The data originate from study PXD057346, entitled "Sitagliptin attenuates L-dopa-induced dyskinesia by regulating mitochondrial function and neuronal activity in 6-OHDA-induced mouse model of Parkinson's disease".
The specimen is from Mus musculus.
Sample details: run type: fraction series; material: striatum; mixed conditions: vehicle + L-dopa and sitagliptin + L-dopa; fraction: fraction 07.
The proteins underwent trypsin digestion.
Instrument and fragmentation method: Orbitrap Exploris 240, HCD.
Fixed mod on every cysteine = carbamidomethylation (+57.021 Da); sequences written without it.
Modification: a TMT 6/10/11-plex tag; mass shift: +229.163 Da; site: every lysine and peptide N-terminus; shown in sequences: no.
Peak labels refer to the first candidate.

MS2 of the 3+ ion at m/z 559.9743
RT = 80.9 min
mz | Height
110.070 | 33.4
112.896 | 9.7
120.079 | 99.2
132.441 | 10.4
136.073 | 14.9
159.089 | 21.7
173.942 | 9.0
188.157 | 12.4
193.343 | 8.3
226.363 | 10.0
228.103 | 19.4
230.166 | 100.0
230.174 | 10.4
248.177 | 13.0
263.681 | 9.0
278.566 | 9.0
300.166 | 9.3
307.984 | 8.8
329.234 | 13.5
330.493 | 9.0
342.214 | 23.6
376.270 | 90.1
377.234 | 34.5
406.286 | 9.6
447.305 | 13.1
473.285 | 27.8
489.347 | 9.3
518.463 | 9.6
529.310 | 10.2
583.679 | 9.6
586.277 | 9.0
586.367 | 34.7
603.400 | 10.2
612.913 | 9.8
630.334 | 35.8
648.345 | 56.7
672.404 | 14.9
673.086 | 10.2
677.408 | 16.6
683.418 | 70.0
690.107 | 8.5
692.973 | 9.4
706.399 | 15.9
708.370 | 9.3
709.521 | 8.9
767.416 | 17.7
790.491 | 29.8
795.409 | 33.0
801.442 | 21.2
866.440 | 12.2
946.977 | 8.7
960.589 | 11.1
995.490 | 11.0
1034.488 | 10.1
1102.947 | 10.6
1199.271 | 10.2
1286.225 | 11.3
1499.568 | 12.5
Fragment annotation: 376.27 y1 +K; 473.29 y2 +D(-18.01); 586.37 y3 +L; 683.42 y4 +P; 342.21 y4^2+; 377.23 b1 +F; 648.35 b4 +PSS; 795.41 b5 +F; 866.44 b6 +A; 995.49 b7 +E; 630.33 b4-H2O; 767.42 a5; 120.08 imm F; 230.17 cleaved tag
Peptide: FPSSFAEPLD(-18.01)K
Reliability: probable
Modifications: dehydration on D10
Calculated monoisotopic mass: 1676.9180 Da
Precursor error: -10.0 ppm
Share of listed intensity explained: 54%
Backbone bonds with an ion: 8 of 10
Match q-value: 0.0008
From protein: Microtubule-associated protein 2 (Map2, P20357)
Residues the ladder does not order: P2-S4